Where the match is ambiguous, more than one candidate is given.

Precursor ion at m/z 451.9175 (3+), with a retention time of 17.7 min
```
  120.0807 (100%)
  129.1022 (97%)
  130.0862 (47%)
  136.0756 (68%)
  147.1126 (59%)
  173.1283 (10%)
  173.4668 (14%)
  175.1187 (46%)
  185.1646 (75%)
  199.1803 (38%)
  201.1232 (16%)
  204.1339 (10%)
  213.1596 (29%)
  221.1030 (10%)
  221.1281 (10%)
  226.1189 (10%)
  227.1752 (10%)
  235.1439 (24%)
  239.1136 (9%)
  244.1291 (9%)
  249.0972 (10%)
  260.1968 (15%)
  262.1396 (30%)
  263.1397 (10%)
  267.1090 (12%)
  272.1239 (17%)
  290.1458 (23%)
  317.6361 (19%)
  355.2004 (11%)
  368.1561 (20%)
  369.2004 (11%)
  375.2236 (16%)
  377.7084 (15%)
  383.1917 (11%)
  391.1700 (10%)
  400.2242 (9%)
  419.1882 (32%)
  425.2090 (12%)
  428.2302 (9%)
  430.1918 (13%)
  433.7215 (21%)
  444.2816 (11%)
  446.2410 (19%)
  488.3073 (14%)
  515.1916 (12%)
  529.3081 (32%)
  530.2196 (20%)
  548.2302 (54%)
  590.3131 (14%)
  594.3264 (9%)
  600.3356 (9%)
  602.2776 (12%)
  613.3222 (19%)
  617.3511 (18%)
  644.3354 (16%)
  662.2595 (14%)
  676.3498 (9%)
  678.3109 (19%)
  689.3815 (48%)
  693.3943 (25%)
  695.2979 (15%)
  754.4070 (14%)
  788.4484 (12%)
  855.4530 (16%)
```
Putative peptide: KGDVVTHELLDK
Match confidence: 0.50
Other contenders: KGDVVTHEILDK, 0.50
Observed mass: 1352.731 Da
Marked peaks (best match): 129.1022 y1-H2O, 147.1126 y1, 130.0862 y1-NH3, 262.1396 y2, 433.7215 b8 2+, 368.1561 int. THE, 446.2410 prec-NH3 3+, 613.3222 y11 2+, 617.3511 y5, 272.1239 int. GDV, 855.4530 y7, 375.2236 y3, 377.7084 y6 2+, 754.4070 y6, 488.3073 y4, 425.2090 b8-NH3 2+, 369.2004 b7 2+, 383.1917 b4-NH3, 244.1291 y2-H2O, 600.3356 b6, 428.2302 y7 2+

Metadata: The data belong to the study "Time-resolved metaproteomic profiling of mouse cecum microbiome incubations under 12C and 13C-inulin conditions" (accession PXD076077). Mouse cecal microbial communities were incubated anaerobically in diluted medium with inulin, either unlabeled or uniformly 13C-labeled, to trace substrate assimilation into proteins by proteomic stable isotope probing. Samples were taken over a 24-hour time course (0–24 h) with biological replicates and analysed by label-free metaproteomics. Proteolysis was carried out with trypsin. MS instrument: Orbitrap Fusion | fragmentation: HCD.